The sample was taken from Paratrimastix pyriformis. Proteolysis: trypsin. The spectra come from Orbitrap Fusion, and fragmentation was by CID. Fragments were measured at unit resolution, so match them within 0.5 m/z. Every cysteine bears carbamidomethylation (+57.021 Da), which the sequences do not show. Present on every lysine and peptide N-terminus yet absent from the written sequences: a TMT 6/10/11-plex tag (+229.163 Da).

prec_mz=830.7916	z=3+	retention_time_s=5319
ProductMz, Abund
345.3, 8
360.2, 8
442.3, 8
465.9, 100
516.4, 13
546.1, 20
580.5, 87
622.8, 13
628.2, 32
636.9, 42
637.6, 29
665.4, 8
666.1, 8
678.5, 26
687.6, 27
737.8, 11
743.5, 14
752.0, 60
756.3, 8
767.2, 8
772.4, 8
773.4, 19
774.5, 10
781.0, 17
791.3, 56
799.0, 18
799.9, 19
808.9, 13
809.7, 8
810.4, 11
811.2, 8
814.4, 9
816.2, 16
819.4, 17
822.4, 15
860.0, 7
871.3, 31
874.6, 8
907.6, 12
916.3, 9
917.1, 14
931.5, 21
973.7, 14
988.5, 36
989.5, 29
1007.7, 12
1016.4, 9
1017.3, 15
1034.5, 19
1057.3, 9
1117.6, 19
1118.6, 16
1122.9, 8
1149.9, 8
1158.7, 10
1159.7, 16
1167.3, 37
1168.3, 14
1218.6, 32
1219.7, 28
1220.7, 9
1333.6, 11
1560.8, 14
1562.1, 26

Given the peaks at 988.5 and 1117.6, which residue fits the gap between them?
The distance between the peaks is 129.1, which fits the residue mass of glutamate (E), 129.0.

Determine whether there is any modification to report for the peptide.
Nope.

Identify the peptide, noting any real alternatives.
DKLDTQITEGGTNLSVGQR
Reliability: 99%
Other candidates: none found

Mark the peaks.
465.9	b4 2+
580.5	b6 2+
752.0	b9 2+
636.9	b7 2+
988.5	y10
1218.6	y12
1219.7	y12 13C
687.6	b8 2+
931.5	y9
1117.6	y11
799.9	b11-H2O 2+
773.4	y7
1159.7	b6
1118.6	y11 13C
1560.8	y15
516.4	b5 2+
808.9	b11 2+
907.6	b13-H2O 2+
1007.7	b15-H2O 2+
1158.7	b18 2+
774.5	y7 13C
1057.3	b16-H2O 2+
874.6	y8
360.2	y3
1149.9	b18-H2O 2+
345.3	b1

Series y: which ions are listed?
y3, y7, y8, y9, y10, y11, y12 and y15.

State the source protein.
Multidrug resistance-associated protein (PAPYR_3321, A0ABQ8UMA8), residues 1371 to 1389; it is shared, with other genes numbering 1.

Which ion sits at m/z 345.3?
m/z 345.3 is due to b1, that is, the first residue (D), charge 1+.

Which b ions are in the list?
b1, b4, b5, b6, b7, b8, b9, b11 and b18.